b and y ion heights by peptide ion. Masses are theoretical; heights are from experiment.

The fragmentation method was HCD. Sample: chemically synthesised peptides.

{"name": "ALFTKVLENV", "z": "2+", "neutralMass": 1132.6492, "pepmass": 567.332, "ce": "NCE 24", "peak_mz": [1062.619,1016.578,949.535,902.535,802.467,773.492,701.419,660.408,573.324,561.340,531.813,508.792,475.271,474.256,451.771,433.245,361.172,332.197,232.129,185.128,118.086], "relInt": [1,13,100,32,41,23,13,10,4,3,3,8,29,5,1,7,12,11,29,56,9], "label": ["y9","b9","y8","b8","y7","b7","y6","b6","y5","b5","y9++","b9++","y8++","y4","b8++","b4","y3","b3","y2","b2","y1"]}

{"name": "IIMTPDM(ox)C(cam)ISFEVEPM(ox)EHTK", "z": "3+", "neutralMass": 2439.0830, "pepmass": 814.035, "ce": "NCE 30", "peak_mz": [1349.604,1262.572,1147.496,1115.504,1041.944,991.421,986.461,978.409,887.393,885.381,758.350,514.262,459.264,385.219,379.679,358.216,248.160,227.175,147.113], "relInt": [32,13,6,19,15,51,28,6,40,6,100,3,7,16,16,13,4,99,11], "label": ["y11","y10","b19++","y9","y17++","y16++","y8","b8","y7","y14++","y6","y4","b4","y3","y6++","b3","y2","b2","y1"]}

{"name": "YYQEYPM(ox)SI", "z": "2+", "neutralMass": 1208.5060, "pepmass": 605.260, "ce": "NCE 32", "peak_mz": [747.298,584.235,463.222,455.193,327.134,219.134,132.102], "relInt": [25,43,100,29,19,71,38], "label": ["b5","b4","y4","b3","b2","y2","y1"]}

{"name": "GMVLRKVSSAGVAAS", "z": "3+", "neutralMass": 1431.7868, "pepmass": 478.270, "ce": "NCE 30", "peak_mz": [1086.609,1029.587,958.550,871.518,784.486,688.390,685.418,664.379,628.861,593.342,557.323,543.808,515.297,436.263,401.222,392.747,288.138,189.069,177.087,106.050], "relInt": [4,3,3,5,13,3,9,5,39,43,14,30,6,3,3,5,24,21,36,100], "label": ["b11","b10","b9","b8","b7","y14++","b6","b14++","b13++","b12++","b5","b11++","b10++","b8++","b4","b7++","b3","b2","y2","y1"]}

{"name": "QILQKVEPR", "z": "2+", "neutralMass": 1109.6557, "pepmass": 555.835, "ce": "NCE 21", "peak_mz": [869.520,839.499,756.436,710.456,628.378,611.388,500.283,491.806,483.293,435.264,401.214,355.234,272.172,242.150,175.119], "relInt": [31,59,19,7,11,3,12,3,3,19,14,10,100,19,3], "label": ["y7","b7","y6","b6","y5","b5","y4","y8++","b4","y7++","y3","b3","y2","b2","y1"]}

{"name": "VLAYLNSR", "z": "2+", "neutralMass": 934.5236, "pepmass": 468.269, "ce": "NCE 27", "peak_mz": [836.462,723.378,652.341,489.278,447.260,418.735,376.194,362.193,326.674,284.197,262.151,213.160,175.119], "relInt": [12,100,28,14,1,1,5,1,2,7,1,31,1], "label": ["y7","y6","y5","y4","b4","y7++","y3","y6++","y5++","b3","y2","b2","y1"]}

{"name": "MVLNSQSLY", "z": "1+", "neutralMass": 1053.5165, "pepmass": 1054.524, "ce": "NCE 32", "peak_mz": [760.366,673.334,545.275,510.256,458.243,382.197,344.200,295.165,231.116,182.081], "relInt": [15,10,43,10,38,7,51,8,100,10], "label": ["b7","b6","b5","y4","b4","y3","b3","y2","b2","y1"]}